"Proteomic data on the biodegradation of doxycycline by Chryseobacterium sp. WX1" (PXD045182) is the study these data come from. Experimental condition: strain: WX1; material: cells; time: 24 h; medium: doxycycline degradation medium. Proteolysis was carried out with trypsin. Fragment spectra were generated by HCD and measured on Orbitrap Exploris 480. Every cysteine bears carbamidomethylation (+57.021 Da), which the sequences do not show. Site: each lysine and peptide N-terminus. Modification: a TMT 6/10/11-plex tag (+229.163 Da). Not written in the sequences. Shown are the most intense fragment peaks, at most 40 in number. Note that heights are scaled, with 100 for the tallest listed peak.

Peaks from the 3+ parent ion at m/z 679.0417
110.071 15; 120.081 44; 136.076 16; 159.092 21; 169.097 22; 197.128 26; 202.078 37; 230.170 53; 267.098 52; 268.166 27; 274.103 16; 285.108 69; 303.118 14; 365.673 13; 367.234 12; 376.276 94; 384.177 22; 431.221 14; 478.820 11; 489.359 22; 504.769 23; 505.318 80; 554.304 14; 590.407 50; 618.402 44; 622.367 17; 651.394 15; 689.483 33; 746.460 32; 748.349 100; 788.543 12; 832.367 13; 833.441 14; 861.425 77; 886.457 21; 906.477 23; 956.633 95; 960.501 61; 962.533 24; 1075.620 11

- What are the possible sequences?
  MDGTNLVITDGAIEK
Chance of being right: 0.99

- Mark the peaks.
  m/z 230.170: tag ion
m/z 274.103: int DGT
m/z 376.276: y1
m/z 505.318: y2
m/z 618.402: y3
m/z 746.460: y5
m/z 748.349: b5
m/z 960.501: b7
m/z 962.533: y7
m/z 1075.620: y8

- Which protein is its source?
  ATP-dependent Clp protease ATP-binding subunit ClpX (clpX, A0A411DSL8, Chryseobacterium indologenes), residues 334 to 348.